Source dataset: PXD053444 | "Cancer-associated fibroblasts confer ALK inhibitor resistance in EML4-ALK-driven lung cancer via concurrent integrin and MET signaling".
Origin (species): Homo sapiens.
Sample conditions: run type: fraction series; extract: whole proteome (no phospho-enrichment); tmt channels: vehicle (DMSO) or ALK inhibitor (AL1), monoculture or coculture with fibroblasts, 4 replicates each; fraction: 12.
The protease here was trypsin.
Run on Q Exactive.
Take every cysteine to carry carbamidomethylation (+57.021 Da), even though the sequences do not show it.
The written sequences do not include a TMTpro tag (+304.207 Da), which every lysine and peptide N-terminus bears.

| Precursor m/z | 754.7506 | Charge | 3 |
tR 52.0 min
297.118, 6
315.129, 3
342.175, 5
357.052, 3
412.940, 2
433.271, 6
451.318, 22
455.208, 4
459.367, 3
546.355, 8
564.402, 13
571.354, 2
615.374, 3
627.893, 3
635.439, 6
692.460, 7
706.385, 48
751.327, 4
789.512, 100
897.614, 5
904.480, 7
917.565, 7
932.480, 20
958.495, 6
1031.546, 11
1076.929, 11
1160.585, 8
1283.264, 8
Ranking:
1. QICPEVENAQPGALK, probability 0.99
Modified residues: only the fixed ones
Formula: C86[13C]14H166N22[15N]4O30S
Theoretical neutral mass: 2261.2335 Da
Precursor error: -1.6 ppm
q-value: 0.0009
Protein match: Medium-chain acyl-CoA ligase ACSF2, mitochondrial (ACSF2, Q96CM8)
Species: Homo sapiens
Measured neutral mass: 2261.230 Da
Fragment ions:
297.118, 6 = internal ENA-18
315.129, 3 = internal ENA
342.175, 5 = ?
357.052, 3 = ?
412.940, 2 = ?
433.271, 6 = b1
451.318, 22 = y1
455.208, 4 = ?
459.367, 3 = ?
546.355, 8 = b2
564.402, 13 = y2
571.354, 2 = ?
615.374, 3 = ?
627.893, 3 = ?
635.439, 6 = y3
692.460, 7 = y4
706.385, 48 = b3
751.327, 4 = ?
789.512, 100 = y5
897.614, 5 = ?
904.480, 7 = a5
917.565, 7 = y6
932.480, 20 = b5
958.495, 6 = ?
1031.546, 11 = b6
1076.929, 11 = ?
1160.585, 8 = b7
1283.264, 8 = ?